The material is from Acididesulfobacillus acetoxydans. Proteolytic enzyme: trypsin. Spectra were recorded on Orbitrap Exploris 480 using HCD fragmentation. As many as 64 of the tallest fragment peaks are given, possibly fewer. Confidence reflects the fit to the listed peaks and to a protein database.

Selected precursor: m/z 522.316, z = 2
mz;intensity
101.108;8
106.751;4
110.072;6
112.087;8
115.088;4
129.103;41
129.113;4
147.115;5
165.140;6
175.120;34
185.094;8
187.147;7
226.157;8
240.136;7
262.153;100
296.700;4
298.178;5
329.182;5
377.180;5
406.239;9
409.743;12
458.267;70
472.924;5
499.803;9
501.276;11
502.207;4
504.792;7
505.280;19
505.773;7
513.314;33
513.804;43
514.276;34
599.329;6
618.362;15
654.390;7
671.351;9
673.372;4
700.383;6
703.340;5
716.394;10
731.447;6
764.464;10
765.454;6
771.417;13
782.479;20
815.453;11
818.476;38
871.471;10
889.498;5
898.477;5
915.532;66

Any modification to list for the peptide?
The answer is no.

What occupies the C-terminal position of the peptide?
Arginine, R.

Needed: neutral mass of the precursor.
Neutral mass = 2 × (m/z − 1.00728) = 1042.617 Da.

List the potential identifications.
KPSIIKDSR (99%)

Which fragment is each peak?
a1: 101.11
imm(R-NH3): 112.09
imm(R): 129.11
y1: 175.12
internal-PS: 185.09
b2: 226.16
y2: 262.15
internal-PSI: 298.18
y3: 377.18
y7^2+: 409.74
y8^2+: 458.27
y4: 505.28
parent-H2O^2+: 513.31
parent-NH3^2+: 513.80
y5: 618.36
internal-PSIIKD: 654.39
y6: 731.45
b7-H2O: 764.46
b7-NH3: 765.45
b7: 782.48
y7: 818.48
y8: 915.53